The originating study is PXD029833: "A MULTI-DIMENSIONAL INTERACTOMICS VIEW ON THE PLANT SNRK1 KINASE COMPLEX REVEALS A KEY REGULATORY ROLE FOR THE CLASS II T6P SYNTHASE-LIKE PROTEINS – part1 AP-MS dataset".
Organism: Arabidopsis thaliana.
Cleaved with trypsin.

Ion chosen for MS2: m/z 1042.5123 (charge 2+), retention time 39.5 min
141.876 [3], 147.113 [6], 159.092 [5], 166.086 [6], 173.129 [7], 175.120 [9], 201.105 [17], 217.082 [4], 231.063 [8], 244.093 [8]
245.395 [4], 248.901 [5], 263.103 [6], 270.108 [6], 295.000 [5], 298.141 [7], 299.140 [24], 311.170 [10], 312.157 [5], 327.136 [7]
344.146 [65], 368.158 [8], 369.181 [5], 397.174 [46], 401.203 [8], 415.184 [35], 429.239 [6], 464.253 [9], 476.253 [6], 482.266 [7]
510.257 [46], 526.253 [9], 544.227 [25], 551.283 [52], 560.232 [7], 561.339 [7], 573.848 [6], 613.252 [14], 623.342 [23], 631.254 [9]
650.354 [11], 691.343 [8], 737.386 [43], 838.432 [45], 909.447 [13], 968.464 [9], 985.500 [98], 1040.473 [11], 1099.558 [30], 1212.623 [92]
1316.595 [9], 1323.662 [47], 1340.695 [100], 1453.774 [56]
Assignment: DDLAESLQNLFTSVSSMVK
Chance of being right: 99%
Next best: none
Mods: none
Elemental formula: C89H146N22O33S
Bonds covered: 14 of 18
Observed mass: 2083.010 Da
Residues whose order the peaks leave open: N9-L10, S16-V18
Explained peaks: y1 at 147.113 | int ES at 217.082 | b2 at 231.063 | b3 at 344.146 | b4-H2O at 397.174 | int LAES at 401.203 | b4 at 415.184 | y4 at 464.253 | int NLFT at 476.253 | b5 at 544.227 | y5 at 551.283 | b6-H2O at 613.252 | b6 at 631.254 | y6 at 650.354 | y7 at 737.386 | y8 at 838.432 | y9-NH3 at 968.464 | y9 at 985.500 | y11 at 1212.623 | y12-NH3 at 1323.662 | y12 at 1340.695 | y13 at 1453.774